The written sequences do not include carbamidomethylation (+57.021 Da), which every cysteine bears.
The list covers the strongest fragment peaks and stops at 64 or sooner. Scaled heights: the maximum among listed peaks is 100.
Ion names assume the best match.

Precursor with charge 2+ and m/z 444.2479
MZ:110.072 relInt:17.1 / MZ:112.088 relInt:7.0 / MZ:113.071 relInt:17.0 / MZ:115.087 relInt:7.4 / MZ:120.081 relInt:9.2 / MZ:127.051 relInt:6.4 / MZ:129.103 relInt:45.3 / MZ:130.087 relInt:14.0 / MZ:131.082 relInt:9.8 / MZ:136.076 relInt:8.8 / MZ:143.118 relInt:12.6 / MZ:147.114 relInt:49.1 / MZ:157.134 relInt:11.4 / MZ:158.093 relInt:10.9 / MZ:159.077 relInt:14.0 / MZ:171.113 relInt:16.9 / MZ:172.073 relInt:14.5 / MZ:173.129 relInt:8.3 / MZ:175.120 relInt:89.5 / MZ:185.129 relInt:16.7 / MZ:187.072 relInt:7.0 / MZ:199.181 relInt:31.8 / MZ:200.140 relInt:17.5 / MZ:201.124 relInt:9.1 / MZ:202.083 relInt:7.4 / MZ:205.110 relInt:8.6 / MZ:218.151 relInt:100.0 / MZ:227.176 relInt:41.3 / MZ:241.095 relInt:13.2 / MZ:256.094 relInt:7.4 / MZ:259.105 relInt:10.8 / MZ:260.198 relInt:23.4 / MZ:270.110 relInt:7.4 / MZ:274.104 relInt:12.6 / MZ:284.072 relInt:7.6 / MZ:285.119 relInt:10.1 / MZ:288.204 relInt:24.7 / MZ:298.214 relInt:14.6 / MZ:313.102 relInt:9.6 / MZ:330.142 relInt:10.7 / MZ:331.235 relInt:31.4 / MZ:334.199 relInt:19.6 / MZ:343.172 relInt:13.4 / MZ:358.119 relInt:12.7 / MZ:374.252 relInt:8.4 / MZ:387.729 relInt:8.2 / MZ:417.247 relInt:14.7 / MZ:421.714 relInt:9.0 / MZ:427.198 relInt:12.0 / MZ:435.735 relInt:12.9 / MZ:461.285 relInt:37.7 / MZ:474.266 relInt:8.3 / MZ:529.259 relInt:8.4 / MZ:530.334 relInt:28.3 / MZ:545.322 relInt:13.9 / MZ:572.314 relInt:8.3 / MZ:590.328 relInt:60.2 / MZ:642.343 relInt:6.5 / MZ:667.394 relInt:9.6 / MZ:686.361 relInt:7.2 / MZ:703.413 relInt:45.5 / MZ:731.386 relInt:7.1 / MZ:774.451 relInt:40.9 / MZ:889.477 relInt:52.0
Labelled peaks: 175.12 (y1 +R), 545.32 (y4 +WLA), 731.39 (y6 +AD), 343.17 (b3 +RAD), 529.26 (b4 +W), 642.34 (b5 +L), 158.09 (y1-17), 435.74 (precursor-17(2+)), 112.09 (immonium R-17)
Likeliest peptide: RADWLAR
Match probability: 0.90
Lower-ranked matches: -
Calculated mass: 886.4773 Da; Error: +4.4 ppm; Share of listed intensity explained: 14%; Bonds covered: 5 of 6; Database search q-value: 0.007; Protein's organism: Homo sapiens; Residues whose order the peaks leave open: A2-D3
Probable second peptide in the scan: LGNSADALESAKR [z=3] - 171.11 (b2), 374.25 (y3), 461.29 (y4), 590.33 (y5), 703.41 (y6), 774.45 (y7), 889.48 (y8)

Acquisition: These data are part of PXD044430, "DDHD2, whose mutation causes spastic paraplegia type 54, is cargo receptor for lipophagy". Species of origin: Homo sapiens. Sample conditions: strain: 293T; material: cell lysate; genotype: FLAG-DDHD2 overexpression; treatment: oleic acid; extract: anti-FLAG immunoprecipitation. The proteins underwent trypsin digestion. Mass spectrometer Orbitrap Fusion Lumos, fragmentation HCD.